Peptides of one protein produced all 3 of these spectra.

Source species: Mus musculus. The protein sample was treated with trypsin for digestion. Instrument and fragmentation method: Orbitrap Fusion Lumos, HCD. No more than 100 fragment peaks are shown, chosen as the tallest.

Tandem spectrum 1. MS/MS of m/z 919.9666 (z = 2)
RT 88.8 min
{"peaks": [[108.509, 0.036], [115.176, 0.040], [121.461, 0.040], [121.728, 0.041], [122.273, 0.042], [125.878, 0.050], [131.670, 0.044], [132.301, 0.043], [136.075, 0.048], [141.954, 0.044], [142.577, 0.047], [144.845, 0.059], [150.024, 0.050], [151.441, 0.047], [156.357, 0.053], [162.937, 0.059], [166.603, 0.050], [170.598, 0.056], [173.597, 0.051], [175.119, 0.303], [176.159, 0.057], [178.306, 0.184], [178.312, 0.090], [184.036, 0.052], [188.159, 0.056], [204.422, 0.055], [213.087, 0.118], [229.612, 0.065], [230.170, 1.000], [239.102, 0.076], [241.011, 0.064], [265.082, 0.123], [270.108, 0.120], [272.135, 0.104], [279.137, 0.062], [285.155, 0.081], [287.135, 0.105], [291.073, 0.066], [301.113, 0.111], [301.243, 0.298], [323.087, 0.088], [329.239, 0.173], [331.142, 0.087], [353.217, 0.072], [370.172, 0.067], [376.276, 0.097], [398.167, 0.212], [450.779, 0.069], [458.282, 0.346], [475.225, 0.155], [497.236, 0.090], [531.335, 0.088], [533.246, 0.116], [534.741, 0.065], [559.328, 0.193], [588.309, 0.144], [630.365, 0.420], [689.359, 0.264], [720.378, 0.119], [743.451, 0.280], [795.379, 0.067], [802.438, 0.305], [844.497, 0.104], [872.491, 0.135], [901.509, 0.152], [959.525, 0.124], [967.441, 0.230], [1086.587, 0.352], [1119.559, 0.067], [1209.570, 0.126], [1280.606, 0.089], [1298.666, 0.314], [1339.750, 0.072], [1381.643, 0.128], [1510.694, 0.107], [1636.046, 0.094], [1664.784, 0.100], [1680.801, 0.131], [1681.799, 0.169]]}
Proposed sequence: [TMT6plex]-VETALESC[Carbamidomethyl]GLNFNR [0.99]
Fragment assignments:
- y1, 175.12
- y6, 720.38
- y8, 967.44
- y10, 1209.57
- y11, 1280.61
- y12, 1381.64
- y13, 1510.69
- b1, 329.24
- b2, 458.28
- b3, 559.33
- b4, 630.37
- b5, 743.45
- b6, 872.49
- b7, 959.53
- b8, 1119.56
- y2-NH3, 272.14
- y4-NH3, 533.25
- a1, 301.24
- a3, 531.34
- a6, 844.50
- int GLN, 285.16
- int C[Carbamidomethyl]GL, 331.14
- intact tag, 230.17

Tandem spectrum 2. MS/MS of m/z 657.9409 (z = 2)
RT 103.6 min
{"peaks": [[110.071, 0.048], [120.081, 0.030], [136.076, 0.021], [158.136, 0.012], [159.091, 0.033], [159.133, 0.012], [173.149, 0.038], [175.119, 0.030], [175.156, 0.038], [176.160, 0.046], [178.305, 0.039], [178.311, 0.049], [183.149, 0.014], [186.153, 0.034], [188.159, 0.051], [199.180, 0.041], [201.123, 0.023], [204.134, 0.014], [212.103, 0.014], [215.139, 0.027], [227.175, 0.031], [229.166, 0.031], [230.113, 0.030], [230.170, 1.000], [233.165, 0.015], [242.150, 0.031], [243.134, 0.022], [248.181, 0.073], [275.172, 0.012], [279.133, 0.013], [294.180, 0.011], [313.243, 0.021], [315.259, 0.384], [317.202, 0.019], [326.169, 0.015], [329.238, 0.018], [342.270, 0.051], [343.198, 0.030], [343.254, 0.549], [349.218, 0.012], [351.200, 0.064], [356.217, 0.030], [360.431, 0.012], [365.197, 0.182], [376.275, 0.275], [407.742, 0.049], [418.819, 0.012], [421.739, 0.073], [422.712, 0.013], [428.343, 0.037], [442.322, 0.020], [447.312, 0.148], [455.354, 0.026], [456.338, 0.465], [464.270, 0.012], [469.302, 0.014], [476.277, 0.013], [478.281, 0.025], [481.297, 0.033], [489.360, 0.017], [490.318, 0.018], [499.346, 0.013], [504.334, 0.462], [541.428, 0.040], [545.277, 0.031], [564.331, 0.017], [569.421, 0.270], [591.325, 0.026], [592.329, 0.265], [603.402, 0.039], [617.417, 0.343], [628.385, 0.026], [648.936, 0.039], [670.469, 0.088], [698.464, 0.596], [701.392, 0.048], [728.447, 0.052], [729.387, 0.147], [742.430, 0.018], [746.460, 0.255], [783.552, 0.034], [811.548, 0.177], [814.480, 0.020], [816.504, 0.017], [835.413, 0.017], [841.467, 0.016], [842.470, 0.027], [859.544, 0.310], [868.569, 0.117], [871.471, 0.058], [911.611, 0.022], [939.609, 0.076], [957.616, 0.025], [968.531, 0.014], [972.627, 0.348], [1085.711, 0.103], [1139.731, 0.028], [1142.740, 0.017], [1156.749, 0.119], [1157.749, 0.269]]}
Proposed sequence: [TMT6plex]-ILLEIGAK[TMT6plex] [0.99]
Fragment assignments:
- y1, 376.28
- y2, 447.31
- y3, 504.33
- y4, 617.42
- y5, 746.46
- y6, 859.54
- y7, 972.63
- b1, 343.25
- b2, 456.34
- b3, 569.42
- b4, 698.46
- b5, 811.55
- b6, 868.57
- b7, 939.61
- y5-H2O, 728.45
- a1, 315.26
- a2, 428.34
- a3, 541.43
- a4, 670.47
- a5, 783.55
- a7, 911.61
- precursor-H2O++, 648.94
- int LL-CO, 199.18
- int LE-CO, 215.14
- int LL, 227.18
- int IGA, 242.15
- int LE, 243.13
- int LLE, 356.22
- int LLEI, 469.30
- intact tag, 230.17

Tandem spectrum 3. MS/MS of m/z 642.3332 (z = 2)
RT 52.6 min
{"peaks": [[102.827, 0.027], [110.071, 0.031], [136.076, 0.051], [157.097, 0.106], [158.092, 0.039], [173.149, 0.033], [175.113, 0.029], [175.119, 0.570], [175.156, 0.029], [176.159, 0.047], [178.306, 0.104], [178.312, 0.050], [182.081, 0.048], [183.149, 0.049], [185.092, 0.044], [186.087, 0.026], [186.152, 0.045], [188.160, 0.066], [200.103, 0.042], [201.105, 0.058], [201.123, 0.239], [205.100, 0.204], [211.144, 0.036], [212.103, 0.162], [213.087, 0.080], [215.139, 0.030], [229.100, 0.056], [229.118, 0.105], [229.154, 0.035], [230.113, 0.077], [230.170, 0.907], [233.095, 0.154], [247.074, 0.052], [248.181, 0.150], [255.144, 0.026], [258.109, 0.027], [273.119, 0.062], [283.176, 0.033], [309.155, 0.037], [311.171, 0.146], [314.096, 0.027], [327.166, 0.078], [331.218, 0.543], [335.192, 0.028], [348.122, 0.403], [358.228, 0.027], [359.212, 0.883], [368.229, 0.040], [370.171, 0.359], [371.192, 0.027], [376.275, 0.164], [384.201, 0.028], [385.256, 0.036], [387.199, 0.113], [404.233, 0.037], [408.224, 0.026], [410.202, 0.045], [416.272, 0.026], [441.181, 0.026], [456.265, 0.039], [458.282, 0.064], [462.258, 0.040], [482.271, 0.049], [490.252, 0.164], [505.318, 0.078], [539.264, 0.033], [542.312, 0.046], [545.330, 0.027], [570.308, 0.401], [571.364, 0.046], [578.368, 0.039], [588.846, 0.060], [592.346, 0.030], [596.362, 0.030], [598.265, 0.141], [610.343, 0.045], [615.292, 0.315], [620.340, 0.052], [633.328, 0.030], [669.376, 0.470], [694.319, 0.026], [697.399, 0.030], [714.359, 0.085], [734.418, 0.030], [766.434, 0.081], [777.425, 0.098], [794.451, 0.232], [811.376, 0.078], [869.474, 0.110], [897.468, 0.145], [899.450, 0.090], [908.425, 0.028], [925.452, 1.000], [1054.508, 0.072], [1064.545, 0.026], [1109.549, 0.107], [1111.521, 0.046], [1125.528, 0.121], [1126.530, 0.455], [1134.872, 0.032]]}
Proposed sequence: [TMT6plex]-EPNVPMPDR [0.99]
Fragment assignments:
- y1, 175.12
- y3, 387.20
- y5, 615.29
- y6, 714.36
- y8, 925.45
- b1, 359.21
- b2, 456.27
- b3, 570.31
- b4, 669.38
- b5, 766.43
- b6, 897.47
- b8, 1109.55
- y1-NH3, 158.09
- y2-NH3, 273.12
- y3-NH3, 370.17
- y5-NH3, 598.27
- y7-NH3, 811.38
- y8-NH3, 908.43
- a1, 331.22
- a3, 542.31
- a6, 869.47
- precursor-H2O++, 633.33
- int PD-CO, 185.09
- int PM-CO, 201.11
- int PN, 212.10
- int PD, 213.09
- int PM, 229.10
- int PNV, 311.17
- int PNVP, 408.22
- int PMPD, 441.18
- int PNVPM, 539.26
- intact tag, 230.17

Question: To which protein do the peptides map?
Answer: 1-phosphatidylinositol 4,5-bisphosphate phosphodiesterase beta-3 (Plcb3, P51432).

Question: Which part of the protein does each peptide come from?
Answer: VETALESCGLNFNR (186-199), ILLEIGAK (229-236), EPNVPMPDR (546-554).

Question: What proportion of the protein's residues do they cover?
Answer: Sequence coverage is 3% (31 of 1234 residues).